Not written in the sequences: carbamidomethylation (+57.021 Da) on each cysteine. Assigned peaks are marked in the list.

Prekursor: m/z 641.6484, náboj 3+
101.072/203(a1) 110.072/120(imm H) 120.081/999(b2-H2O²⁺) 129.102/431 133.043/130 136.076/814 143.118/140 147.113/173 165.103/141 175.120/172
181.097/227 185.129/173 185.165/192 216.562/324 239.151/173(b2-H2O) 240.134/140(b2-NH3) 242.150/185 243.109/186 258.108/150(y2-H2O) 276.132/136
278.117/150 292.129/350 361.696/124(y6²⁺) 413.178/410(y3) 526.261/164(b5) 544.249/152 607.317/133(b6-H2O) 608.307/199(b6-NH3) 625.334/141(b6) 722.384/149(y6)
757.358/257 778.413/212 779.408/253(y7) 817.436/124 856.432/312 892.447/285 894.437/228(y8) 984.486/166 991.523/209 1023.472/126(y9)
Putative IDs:
- QKPDGVFQEDGPVIHQE | strong, 90%
Modifications: none
Chemical formula: C84H127N23O29
Explained intensity: 40%
From protein: Complement C3 (C3, P01027)
Protein positions: 1112-1128
Measured neutral mass: 1921.923 Da
Termini: one end was not made by the enzyme

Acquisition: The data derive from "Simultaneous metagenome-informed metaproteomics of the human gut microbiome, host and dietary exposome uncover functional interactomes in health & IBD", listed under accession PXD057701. Species in the dataset: Homo sapiens and Mus musculus. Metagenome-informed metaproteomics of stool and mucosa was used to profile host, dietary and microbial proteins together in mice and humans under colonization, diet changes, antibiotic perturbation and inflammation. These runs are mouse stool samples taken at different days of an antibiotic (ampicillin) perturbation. Peptides were produced with trypsin as the protease. Fragmentation by HCD.